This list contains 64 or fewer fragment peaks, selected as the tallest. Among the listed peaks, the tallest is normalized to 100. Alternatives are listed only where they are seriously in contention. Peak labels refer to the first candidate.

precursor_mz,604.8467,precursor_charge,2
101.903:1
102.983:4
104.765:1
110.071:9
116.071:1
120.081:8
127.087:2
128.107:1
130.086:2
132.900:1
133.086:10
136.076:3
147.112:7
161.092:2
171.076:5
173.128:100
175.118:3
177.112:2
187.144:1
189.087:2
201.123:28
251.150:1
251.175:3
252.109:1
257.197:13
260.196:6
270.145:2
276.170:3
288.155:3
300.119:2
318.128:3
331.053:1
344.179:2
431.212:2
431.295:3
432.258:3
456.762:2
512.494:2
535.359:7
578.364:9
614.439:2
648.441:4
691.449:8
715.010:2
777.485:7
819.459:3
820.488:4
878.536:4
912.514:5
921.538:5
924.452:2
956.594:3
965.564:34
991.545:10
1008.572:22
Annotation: 120.081 (imm. F), 130.086 (y1-NH3), 147.112 (y1), 161.092 (int. ST-CO), 171.076 (int. ST-H2O), 173.128 (a2), 189.087 (int. ST), 201.123 (b2), 260.196 (y2), 270.145 (b3-H2O), 288.155 (b3), 300.119 (int. STE-H2O), 318.128 (int. STE), 344.179 (int. TEL), 431.212 (int. LSTE), 431.295 (y3), 432.258 (int. LFK[Carbamyl]), 578.364 (y4), 691.449 (y5), 820.488 (y6), 921.538 (y7), 991.545 (y8-NH3), 1008.572 (y8)
Top candidate: SLSTELFK[Carbamyl]LK - 45% or SLSTELFK[Carbamyl]IK - 45%
Measured neutral mass: 1207.679 Da

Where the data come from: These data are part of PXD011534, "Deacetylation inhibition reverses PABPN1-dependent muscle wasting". Sample from Mus musculus. The proteins had been digested by trypsin. The measurements were made on Q Exactive.